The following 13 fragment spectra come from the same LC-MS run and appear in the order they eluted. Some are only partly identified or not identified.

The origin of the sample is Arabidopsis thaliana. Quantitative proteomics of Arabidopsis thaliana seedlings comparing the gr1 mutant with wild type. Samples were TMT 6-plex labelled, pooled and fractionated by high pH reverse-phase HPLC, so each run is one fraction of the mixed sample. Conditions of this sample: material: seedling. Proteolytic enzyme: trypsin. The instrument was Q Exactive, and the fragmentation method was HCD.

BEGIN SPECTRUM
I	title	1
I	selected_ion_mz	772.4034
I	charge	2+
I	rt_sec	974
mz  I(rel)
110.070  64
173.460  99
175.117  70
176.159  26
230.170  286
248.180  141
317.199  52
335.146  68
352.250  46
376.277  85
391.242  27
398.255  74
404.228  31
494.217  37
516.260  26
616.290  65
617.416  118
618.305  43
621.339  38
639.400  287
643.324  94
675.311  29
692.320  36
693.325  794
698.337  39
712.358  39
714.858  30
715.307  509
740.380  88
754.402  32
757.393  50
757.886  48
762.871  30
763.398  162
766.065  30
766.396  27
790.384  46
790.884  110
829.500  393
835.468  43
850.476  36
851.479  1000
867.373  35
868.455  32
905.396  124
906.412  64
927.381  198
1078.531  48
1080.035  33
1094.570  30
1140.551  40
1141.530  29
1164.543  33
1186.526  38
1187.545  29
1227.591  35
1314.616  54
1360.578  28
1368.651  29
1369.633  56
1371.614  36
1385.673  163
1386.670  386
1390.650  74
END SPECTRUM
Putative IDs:
* [TMT6plex]-SSSSDPDQLK[TMT6plex], carrying a sodium ion in place of a proton (+21.982 Da) at an undetermined site: 0.90
Marked peaks: y1 +K[TMT6plex] = 376.277, y3 +QL = 617.416, y5 +PD[Cation:Na] = 851.479, y8 +SSD = 1140.551, y9 +S = 1227.591, b1 +[TMT6plex]-S = 317.199, b2 +S = 404.228, b5 +SSD = 693.325, b6 +P = 790.384, b7 +D[Cation:Na] = 927.381, b5-H2O = 675.311, parent-H2O(2+) = 763.398, intact tag = 230.170

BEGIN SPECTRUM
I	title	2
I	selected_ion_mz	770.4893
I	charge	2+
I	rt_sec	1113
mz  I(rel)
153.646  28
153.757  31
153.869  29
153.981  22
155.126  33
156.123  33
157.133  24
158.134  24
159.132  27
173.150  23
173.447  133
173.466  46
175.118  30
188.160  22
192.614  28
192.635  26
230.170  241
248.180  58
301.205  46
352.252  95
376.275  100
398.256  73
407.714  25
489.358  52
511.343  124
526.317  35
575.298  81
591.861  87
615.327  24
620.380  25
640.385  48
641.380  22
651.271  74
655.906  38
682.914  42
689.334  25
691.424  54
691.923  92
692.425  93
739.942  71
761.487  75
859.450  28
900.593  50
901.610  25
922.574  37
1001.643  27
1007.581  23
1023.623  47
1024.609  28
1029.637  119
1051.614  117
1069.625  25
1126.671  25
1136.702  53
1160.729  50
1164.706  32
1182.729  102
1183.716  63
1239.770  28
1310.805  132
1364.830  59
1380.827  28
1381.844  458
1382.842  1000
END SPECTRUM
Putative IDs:
* [TMT6plex]-AIK[TMT6plex]EEIK[TMT6plex] with a sodium ion in place of a proton (+21.982 Da) (unlocalised): 0.40
Marked peaks: y1 +K[TMT6plex] = 376.275, y2 +I = 489.358, y3 +E[Cation:Na] = 640.385, y5 +K[TMT6plex]E = 1126.671, y6 +I = 1239.770, y6(2+) = 620.380, b1 +[TMT6plex]-A = 301.205, b4 +IK[TMT6plex]E = 900.593, b5 +E[Cation:Na] = 1051.614, b5(2+) = 526.317, b6 +I = 1164.706, a5 = 1023.623, a6 = 1136.702, parent-H2O(2+) = 761.487, intact tag = 230.170

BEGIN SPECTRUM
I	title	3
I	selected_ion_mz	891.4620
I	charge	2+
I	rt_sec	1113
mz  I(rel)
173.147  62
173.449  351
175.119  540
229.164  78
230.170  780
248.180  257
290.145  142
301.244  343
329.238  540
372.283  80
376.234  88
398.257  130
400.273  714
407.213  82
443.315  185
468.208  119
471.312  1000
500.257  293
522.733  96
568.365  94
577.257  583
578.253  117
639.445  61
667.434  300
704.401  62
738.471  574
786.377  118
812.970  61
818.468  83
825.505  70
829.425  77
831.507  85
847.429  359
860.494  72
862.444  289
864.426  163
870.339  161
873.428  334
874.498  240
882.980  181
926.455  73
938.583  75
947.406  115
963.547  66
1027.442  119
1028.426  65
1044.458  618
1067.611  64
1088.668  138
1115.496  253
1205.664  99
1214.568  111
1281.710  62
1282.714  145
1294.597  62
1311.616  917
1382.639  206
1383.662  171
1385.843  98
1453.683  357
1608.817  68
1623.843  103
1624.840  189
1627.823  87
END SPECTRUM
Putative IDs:
* [TMT6plex]-VAAPVAPPSADSAEDR: 0.99
Marked peaks: y1 +R = 175.119, y2 +D = 290.145, y5 +SAE = 577.257, y9 = 947.406, y10 +P = 1044.458, y10(2+) = 522.733, y11 +A = 1115.496, y12 +V = 1214.568, y13 +P = 1311.616, y15 +AA = 1453.683, b1 +[TMT6plex]-V = 329.238, b2 +A = 400.273, b3 +A = 471.312, b4 +P = 568.365, b5 +V = 667.434, b6 +A = 738.471, b11 = 1205.664, y13-NH3 = 1294.597, a1 = 301.244, a2 = 372.283, a3 = 443.315, internal PPSAD = 468.208, intact tag = 230.170

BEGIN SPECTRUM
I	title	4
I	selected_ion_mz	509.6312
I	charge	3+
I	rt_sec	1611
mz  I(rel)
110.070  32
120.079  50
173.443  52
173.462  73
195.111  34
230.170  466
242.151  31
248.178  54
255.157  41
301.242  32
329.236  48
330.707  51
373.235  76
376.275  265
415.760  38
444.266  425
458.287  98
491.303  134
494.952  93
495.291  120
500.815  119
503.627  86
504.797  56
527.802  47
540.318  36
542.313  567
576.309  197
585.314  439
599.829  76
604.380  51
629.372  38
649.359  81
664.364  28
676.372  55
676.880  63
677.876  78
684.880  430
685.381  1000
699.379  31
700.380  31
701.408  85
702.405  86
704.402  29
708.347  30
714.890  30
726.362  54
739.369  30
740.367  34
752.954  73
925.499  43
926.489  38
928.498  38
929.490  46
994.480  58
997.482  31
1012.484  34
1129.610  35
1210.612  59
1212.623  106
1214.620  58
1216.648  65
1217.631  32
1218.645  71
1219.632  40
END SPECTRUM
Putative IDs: unknown

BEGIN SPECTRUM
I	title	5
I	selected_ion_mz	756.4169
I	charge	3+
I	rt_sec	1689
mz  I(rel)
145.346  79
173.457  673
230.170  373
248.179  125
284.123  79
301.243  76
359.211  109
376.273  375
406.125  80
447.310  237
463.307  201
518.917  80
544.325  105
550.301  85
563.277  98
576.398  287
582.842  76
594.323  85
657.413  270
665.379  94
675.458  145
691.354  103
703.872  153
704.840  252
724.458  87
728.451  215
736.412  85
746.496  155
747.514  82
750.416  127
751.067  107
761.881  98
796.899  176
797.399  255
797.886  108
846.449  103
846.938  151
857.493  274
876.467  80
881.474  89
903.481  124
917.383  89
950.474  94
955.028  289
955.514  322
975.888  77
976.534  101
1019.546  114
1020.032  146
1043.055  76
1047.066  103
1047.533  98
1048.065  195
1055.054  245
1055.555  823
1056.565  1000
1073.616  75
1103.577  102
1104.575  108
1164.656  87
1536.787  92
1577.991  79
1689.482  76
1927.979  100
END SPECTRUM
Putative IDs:
* [TMT6plex]-EFANQGVQPGELAVISK[TMT6plex] + a sodium ion in place of a proton (+21.982 Da) (site open): 0.90
Marked peaks: y1 +K[TMT6plex] = 376.273, y2 +S = 463.307, y3 +I = 576.398, y4 +V = 675.458, y5 +A = 746.496, y9(2+) = 582.842, y15(2+) = 881.474, y16(2+) +F = 955.028, b1 +[TMT6plex]-E = 359.211, b4 +FAN = 691.354, b8 = 1103.577, parent-H2O(3+) = 750.416, intact tag = 230.170, b8 isotope = 1104.575

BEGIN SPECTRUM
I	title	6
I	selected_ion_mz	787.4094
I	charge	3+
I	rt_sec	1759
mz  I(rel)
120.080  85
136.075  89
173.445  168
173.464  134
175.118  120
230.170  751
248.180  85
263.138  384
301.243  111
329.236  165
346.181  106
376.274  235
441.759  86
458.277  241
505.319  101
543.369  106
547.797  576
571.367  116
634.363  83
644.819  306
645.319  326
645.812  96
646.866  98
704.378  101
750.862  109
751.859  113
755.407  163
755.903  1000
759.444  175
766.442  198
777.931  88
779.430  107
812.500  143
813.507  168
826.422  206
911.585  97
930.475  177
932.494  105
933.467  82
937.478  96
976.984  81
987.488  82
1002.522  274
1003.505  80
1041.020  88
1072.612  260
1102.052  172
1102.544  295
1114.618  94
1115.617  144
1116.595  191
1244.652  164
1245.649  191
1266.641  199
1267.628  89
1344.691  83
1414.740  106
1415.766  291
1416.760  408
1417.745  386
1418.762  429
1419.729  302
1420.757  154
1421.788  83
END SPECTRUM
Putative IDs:
* [TMT6plex]-TIVSEYGTADPDLLEEK[TMT6plex], carrying a sodium ion in place of a proton (+21.982 Da) at an undetermined site: 0.40
Marked peaks: y1 +K[TMT6plex] = 376.274, y2 +E = 505.319, y3 +E = 634.363, y7 = 1072.612, y11 = 1416.760, b3 +[TMT6plex]-TIV = 543.369, b8 = 1102.544, imm(Y) = 136.075, intact tag = 230.170

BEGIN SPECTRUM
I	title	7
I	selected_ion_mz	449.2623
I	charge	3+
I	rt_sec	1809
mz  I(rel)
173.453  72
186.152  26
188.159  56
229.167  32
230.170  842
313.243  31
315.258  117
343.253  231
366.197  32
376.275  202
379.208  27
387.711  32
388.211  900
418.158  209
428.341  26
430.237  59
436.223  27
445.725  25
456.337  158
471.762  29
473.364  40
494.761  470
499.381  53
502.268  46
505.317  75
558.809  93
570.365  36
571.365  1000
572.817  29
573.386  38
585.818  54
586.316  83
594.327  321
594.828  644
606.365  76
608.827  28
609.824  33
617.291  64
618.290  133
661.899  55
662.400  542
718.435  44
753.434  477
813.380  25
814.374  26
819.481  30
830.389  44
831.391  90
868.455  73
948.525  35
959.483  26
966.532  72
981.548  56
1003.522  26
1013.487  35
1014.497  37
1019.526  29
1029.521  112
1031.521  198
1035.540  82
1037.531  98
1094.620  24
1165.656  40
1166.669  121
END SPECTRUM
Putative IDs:
* [TMT6plex]-LLDFTEK[TMT6plex] and a sodium ion in place of a proton (+21.982 Da), position not fixed by the fragments: 0.90
Marked peaks: y1 +K[TMT6plex] = 376.275, y4(2+) +FTE[Cation:Na] = 388.211, y5(2+) +D = 445.725, y6 +L = 1003.522, y6(2+) = 502.268, b1 +[TMT6plex]-L = 343.253, b2 +L = 456.337, b3 +D = 571.365, b4 +F = 718.435, b5 +T = 819.481, y4-H2O(2+) = 379.208, a1 = 315.258, a2 = 428.341, intact tag = 230.170

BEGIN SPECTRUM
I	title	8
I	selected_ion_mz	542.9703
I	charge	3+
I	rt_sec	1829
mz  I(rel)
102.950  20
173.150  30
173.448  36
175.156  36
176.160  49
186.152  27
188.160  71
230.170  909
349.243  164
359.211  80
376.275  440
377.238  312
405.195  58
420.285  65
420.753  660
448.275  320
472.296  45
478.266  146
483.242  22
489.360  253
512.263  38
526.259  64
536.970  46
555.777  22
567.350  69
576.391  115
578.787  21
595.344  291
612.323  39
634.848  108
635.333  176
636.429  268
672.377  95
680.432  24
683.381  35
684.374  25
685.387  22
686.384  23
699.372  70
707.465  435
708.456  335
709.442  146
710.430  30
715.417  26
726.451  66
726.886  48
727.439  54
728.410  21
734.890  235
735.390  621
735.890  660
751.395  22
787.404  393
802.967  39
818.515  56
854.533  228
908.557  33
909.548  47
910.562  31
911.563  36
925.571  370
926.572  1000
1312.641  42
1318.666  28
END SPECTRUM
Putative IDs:
* [TMT6plex]-ELAEDIESLK[TMT6plex] with a sodium ion in place of a proton (+21.982 Da) (unlocalised): 0.40
Marked peaks: y1 +K[TMT6plex] = 376.275, y2 +L = 489.360, y3 +S = 576.391, y5 +IE = 818.515, y6(2+) +D[Cation:Na] = 478.266, y9(2+) +LAE = 634.848, b1 +[TMT6plex]-E = 359.211, b2 +L = 472.296, b4 +AE = 672.377, parent-H2O(3+) = 536.970, intact tag = 230.170

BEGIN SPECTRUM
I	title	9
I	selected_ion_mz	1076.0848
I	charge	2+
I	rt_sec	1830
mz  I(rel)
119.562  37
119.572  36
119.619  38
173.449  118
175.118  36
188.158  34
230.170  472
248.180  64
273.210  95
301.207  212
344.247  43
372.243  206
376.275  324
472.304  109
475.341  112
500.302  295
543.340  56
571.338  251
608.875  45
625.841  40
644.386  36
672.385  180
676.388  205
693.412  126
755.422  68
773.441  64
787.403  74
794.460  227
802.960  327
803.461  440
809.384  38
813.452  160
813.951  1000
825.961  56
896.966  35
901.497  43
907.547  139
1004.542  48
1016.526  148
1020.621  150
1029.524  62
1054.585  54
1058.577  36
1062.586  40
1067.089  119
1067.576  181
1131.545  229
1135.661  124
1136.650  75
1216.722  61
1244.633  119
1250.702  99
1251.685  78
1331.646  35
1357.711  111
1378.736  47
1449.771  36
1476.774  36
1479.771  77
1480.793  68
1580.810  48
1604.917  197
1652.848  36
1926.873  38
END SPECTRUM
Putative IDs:
* [TMT6plex]-AAQATTQDDLLTW[Dioxidation]VK[TMT6plex]: 0.90
Marked peaks: y1 +K[TMT6plex] = 376.275, y2 +V = 475.341, y3 +W[Dioxidation] = 693.412, y4 +T = 794.460, y5 +L = 907.547, y6 +L = 1020.621, y7 +D = 1135.661, y8(2+) +D = 625.841, y9 +Q = 1378.736, y10 +T = 1479.771, y11 +T = 1580.810, b1 +[TMT6plex]-A = 301.207, b2 +A = 372.243, b3 +Q = 500.302, b4 +A = 571.338, b5 +T = 672.385, b6 +T = 773.441, b7 +Q = 901.497, b8 +D = 1016.526, b9 +D = 1131.545, b10 +L = 1244.633, b11 +L = 1357.711, y3-NH3 = 676.388, b6-H2O = 755.422, a1 = 273.210, a2 = 344.247, a3 = 472.304, a4 = 543.340, parent-H2O(2+) = 1067.089, parent-NH3(2+) = 1067.576, intact tag = 230.170

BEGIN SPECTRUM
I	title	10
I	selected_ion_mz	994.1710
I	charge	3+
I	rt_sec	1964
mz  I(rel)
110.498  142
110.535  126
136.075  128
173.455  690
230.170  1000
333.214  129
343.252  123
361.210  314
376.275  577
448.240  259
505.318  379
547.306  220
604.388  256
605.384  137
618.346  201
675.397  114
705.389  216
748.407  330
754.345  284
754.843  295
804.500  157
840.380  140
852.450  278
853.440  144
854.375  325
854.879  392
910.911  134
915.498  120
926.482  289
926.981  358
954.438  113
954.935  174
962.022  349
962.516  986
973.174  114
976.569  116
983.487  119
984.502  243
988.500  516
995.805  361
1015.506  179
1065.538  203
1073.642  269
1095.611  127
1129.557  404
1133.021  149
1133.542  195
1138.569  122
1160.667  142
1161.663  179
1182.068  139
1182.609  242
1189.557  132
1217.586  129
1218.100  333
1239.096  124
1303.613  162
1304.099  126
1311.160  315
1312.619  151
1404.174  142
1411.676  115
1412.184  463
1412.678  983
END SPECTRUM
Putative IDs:
* [TMT6plex]-MSVASFYNPGSDAEISPATSLVEK[TMT6plex] with a sodium ion in place of a proton (+21.982 Da) (unlocalised): 0.90
Marked peaks: y1 +K[TMT6plex] = 376.275, y2 +E = 505.318, y3 +V = 604.388, y5 +SL = 804.500, y7 +AT = 976.569, y8 +P = 1073.642, y9 +S = 1160.667, y16(2+) = 926.482, y17(2+) +N = 983.487, y19(2+) +FY = 1138.569, y20(2+) +S = 1182.068, y21(2+) +A = 1217.586, b1 +[TMT6plex]-M = 361.210, b2 +S = 448.240, b3 +V = 547.306, b4 +A = 618.346, b5 +S = 705.389, b6 +F = 852.450, b7 +Y = 1015.506, b8 +N = 1129.557, a1 = 333.214, parent-NH3(3+) = 988.500, imm(Y) = 136.075, intact tag = 230.170, y16(2+) isotope = 926.981, y9 isotope = 1161.663

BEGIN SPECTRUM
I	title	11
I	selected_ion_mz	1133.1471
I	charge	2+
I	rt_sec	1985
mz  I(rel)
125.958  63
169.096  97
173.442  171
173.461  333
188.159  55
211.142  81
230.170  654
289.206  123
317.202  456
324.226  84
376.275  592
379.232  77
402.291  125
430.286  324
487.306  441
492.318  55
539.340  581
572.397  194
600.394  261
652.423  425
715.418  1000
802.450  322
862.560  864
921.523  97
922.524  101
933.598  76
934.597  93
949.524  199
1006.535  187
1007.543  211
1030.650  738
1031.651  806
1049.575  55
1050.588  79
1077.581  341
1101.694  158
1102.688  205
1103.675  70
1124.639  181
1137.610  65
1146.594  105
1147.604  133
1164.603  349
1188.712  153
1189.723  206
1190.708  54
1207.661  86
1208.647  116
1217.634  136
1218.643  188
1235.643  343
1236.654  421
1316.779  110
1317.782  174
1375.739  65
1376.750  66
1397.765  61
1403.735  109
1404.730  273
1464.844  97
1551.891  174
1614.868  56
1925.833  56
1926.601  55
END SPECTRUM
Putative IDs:
* [TMT6plex]-SIGIN[Deamidated]SFGASAPAPLLYK[TMT6plex]: 0.99
Marked peaks: y1 +K[TMT6plex] = 376.275, y2 +Y = 539.340, y3 +L = 652.423, y5 +PL = 862.560, y6 +A = 933.598, y7 +P = 1030.650, y8 +A = 1101.694, y9 +S = 1188.712, y11 +GA = 1316.779, b1 +[TMT6plex]-S = 317.202, b2 +I = 430.286, b3 +G = 487.306, b4 +I = 600.394, b5 +N[Deamidated] = 715.418, b6 +S = 802.450, b7 +F = 949.524, b8 +G = 1006.535, b9 +A = 1077.581, b10 +S = 1164.603, b11 +A = 1235.643, b13 +PA = 1403.735, b10-H2O = 1146.594, b11-H2O = 1217.634, a1 = 289.206, a2 = 402.291, a4 = 572.397, a7 = 921.523, a13 = 1375.739, parent-NH3(2+) = 1124.639, internal AP = 169.096, internal PL = 211.142, internal PLL = 324.226, internal PAPL = 379.232, internal PAPLL = 492.318, intact tag = 230.170, a7 isotope = 922.524, b8 isotope = 1007.543, y7 isotope = 1031.651, b10-H2O isotope = 1147.604, y9 isotope = 1189.723, b11-H2O isotope = 1218.643, b11 isotope = 1236.654, y11 isotope = 1317.782, a13 isotope = 1376.750

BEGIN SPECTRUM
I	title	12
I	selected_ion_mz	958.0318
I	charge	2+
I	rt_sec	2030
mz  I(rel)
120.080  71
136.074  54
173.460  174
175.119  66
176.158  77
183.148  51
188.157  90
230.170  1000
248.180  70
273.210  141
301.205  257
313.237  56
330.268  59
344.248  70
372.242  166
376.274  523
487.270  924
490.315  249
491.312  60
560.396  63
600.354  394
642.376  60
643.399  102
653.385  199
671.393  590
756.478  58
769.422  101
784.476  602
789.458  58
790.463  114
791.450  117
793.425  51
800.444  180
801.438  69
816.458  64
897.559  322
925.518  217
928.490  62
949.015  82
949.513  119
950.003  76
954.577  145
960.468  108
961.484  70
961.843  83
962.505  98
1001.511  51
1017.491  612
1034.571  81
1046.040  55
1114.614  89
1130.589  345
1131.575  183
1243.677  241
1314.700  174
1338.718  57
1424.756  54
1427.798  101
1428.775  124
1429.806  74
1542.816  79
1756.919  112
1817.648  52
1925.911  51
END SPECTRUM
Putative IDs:
* [TMT6plex]-AADLALLGC[Carbamidomethyl]FYNK[TMT6plex] picked at isotope +1: 0.99
Marked peaks: y1 +K[TMT6plex] = 376.274, y2 +N = 490.315, y3 +Y = 653.385, y4 +F = 800.444, y5 +C[Carbamidomethyl] = 960.468, y6 +G = 1017.491, y7 +L = 1130.589, y8 +L = 1243.677, y9 +A = 1314.700, y10 +L = 1427.798, y11 +D = 1542.816, b1 +[TMT6plex]-A = 301.205, b2 +A = 372.242, b3 +D = 487.270, b4 +L = 600.354, b5 +A = 671.393, b6 +L = 784.476, b7 +L = 897.559, b8 +G = 954.577, b9 +C[Carbamidomethyl] = 1114.614, b11 +FY = 1424.756, a1 = 273.210, a2 = 344.248, a5 = 643.399, a6 = 756.478, parent-NH3(2+) = 949.015, imm(F) = 120.080, imm(Y) = 136.074, intact tag = 230.170, parent-NH3(2+) isotope = 949.513

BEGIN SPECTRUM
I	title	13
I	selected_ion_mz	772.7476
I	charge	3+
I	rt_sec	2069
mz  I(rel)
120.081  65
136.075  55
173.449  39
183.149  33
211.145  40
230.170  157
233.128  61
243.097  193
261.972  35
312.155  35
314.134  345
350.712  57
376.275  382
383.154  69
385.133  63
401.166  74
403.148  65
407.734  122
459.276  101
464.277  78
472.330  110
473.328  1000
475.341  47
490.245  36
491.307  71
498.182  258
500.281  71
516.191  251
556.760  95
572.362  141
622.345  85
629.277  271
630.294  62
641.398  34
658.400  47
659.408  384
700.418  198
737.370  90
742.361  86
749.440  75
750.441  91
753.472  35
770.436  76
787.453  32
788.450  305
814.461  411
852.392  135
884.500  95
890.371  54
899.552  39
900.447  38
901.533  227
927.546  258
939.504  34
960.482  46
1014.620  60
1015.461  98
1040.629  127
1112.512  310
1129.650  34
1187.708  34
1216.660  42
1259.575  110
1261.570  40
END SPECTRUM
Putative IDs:
* [TMT6plex]-AASLQNLIFP[Oxidation]YDDMDK[TMT6plex] picked at isotope +1: 0.90
Marked peaks: y1 +K[TMT6plex] = 376.275, y2 +D = 491.307, y3 +M = 622.345, y4 +D = 737.370, y5 +D = 852.392, y6 +Y = 1015.461, b3 +[TMT6plex]-AAS = 459.276, b4 +L = 572.362, b5 +Q = 700.418, b6 +N = 814.461, b7 +L = 927.546, b8 +I = 1040.629, b9 +F = 1187.708, a7 = 899.552, imm(F) = 120.081, imm(Y) = 136.075, intact tag = 230.170